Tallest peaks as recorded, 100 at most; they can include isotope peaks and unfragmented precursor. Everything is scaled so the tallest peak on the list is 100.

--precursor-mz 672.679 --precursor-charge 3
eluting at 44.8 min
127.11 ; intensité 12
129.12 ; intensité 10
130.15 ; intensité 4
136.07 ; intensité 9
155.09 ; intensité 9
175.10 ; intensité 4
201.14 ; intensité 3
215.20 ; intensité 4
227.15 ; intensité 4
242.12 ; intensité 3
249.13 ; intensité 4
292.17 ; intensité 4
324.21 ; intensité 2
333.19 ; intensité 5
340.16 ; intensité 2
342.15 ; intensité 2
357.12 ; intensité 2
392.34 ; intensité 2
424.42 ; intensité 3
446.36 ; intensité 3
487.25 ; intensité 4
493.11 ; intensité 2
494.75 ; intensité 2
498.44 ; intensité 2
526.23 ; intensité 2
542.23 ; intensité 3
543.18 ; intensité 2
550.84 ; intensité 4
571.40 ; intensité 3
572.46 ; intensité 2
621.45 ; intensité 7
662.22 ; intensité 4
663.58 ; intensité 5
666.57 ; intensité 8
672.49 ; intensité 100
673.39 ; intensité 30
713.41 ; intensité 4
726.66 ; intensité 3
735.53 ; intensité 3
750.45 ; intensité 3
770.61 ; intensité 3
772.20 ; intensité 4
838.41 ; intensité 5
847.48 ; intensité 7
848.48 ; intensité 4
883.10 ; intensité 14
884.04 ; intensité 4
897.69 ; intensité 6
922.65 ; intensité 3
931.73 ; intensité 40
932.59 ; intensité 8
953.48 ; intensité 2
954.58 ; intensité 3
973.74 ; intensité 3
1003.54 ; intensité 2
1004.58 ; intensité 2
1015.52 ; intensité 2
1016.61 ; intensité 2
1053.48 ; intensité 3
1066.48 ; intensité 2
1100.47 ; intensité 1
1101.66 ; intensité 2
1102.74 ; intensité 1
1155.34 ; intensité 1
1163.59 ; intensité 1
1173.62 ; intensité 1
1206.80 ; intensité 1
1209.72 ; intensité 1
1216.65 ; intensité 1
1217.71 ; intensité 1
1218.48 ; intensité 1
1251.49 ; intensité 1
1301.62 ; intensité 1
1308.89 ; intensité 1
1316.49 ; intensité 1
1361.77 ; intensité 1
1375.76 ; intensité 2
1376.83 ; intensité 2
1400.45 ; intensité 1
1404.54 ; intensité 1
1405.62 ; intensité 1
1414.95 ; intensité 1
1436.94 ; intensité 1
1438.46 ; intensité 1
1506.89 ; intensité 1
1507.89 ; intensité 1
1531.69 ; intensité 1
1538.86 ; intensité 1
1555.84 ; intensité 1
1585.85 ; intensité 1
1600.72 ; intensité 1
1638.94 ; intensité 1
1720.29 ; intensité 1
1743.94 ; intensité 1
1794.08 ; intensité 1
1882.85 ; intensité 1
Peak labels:
  663.58 y6
  750.45 y7 +S
  847.48 y8 +P
  424.42 y8++
  1003.54 y10 +GV
  1375.76 y13 +PFK
  1538.86 y14 +Y
  883.10 y16++ +PE
  931.73 y17++ +P
  621.45 y17+++
  155.09 b2 +GP
  129.12 y1-H2O
  550.84 y15-H2O+++
  922.65 y17-H2O++
  498.44 b9-H2O++
  1053.48 b10-NH3
  127.11 a2
  136.07 Y immonium
  848.48 y8 13C
  1376.83 y13 13C
Call: GPPPEYPFKGVPSQSVVCK
Reliability: near certain
Modifications: none; Molecular formula: C93H142N22O26S; Calculated mass: 2015.0186 Da; Source protein: Angiomotin (Amot, Q8VHG2); Location: 238-256; Species: Mus musculus; Residues whose order the peaks leave open: G1-P2, P4-E5, P7-K9, G10-V11, Q14-K19

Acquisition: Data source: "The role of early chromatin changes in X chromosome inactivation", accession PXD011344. The sample was sourced from Mus musculus. Sample details: strain: TX1072 female embryonic stem cell line or derived clone; material: embryonic stem cell nuclear extract; extract: anti-FLAG immunoprecipitation, on-bead digest. Proteins were digested with trypsin. Fragmentation by HCD; spectra measured on Orbitrap Fusion. The fragment scans are low resolution (about ±0.5 m/z).